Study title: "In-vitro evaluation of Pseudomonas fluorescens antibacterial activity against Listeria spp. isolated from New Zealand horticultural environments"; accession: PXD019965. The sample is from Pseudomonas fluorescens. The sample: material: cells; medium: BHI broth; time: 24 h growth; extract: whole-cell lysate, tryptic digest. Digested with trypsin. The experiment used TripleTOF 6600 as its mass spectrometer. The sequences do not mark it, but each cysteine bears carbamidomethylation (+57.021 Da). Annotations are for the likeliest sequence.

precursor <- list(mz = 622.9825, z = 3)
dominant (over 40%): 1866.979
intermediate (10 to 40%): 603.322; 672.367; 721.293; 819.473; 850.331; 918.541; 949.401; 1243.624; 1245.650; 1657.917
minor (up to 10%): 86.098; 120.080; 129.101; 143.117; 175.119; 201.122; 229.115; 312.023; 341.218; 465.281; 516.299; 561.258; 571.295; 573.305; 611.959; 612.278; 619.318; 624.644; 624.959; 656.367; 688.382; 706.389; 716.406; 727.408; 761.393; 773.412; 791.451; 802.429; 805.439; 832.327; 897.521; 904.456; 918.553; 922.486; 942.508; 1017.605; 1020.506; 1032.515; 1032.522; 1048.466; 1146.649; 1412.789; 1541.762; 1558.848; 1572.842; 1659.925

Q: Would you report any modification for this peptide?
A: Negative.

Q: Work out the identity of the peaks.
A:
175.119  y1 +R
561.258  y4 +QEE
721.293  y5 +C
850.331  y6 +E
949.401  y7 +V
1048.466  y8 +V
465.281  b4
706.389  b7 +PSG
819.473  b8 +I
918.541  b9 +V
1017.605  b10 +V
1146.649  b11 +E
832.327  y6-H2O
688.382  b7-H2O
86.098  imm(L/I)

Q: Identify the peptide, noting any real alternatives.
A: ITHLPSGIVVECQEER
Reliability: strong
Alternatives: ITHIPSGIVVECQEER (very weak)
The sequence fits with Ile and with Leu.

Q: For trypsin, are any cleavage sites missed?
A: It has none.

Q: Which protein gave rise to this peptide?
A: Peptide chain release factor 1 (prfA, C3KDC6), residues 248 to 263.

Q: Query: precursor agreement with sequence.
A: Error in ppm: -2.6 (calculated m/z 622.9841).